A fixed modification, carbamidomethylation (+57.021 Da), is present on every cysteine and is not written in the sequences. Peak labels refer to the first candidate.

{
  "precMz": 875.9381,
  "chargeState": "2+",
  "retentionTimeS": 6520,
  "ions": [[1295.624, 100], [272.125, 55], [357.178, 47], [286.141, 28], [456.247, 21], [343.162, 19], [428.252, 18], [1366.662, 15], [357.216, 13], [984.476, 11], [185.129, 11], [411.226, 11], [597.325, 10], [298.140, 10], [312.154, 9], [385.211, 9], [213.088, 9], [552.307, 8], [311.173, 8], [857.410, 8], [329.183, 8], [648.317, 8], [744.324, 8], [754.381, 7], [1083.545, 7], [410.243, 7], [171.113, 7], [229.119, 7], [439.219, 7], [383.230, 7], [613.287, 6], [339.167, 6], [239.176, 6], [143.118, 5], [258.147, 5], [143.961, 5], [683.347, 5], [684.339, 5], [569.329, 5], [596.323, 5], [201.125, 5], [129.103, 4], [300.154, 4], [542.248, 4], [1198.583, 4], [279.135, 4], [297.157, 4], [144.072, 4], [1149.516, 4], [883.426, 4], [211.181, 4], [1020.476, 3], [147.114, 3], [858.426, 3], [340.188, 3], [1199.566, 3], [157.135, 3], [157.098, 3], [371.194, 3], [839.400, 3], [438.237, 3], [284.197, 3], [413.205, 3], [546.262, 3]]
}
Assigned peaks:
* 129.103 = a2
* 147.114 = y1
* 157.098 = b2
* 157.135 = internal LA-CO
* 185.129 = internal LA
* 201.125 = internal VT
* 213.088 = internal PD
* 229.119 = internal DL
* 258.147 = y2-H2O
* 272.125 = b3
* 286.141 = internal GDL
* 300.154 = internal DLA
* 312.154 = internal PDV
* 357.178 = internal GDLA
* 357.216 = a4
* 385.211 = b4
* 413.205 = internal PDVT
* 428.252 = a5
* 438.237 = b5-H2O
* 439.219 = y3
* 456.247 = b5
* 542.248 = internal PDVTE
* 552.307 = y4
* 613.287 = internal PDVTEA
* 648.317 = y11 2+
* 683.347 = y5
* 754.381 = y6
* 883.426 = y7
* 984.476 = y8
* 1083.545 = y9
* 1199.566 = b12
* 1295.624 = y11
* 1366.662 = y12
Likeliest peptide: VGDLAPDVTEAMLYEK
Match confidence: 99%
Other contenders: none
Modified residues: none | Formula: C77H123N17O27S | Intensity explained: 71% | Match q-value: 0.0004 | Measured neutral mass: 1749.862 Da | Cleavage: one end was not made by the enzyme | Residues the ladder does not order: V1-G2, P6-D7, Y14-E15

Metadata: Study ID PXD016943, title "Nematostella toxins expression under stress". Sample origin: Nematostella vectensis. The sample: material: whole polyps (3 females pooled); strain: North Carolina population; treatment: control (20 °C, normal conditions). The protease used was trypsin. Note that the data were acquired on Q Exactive with HCD fragmentation.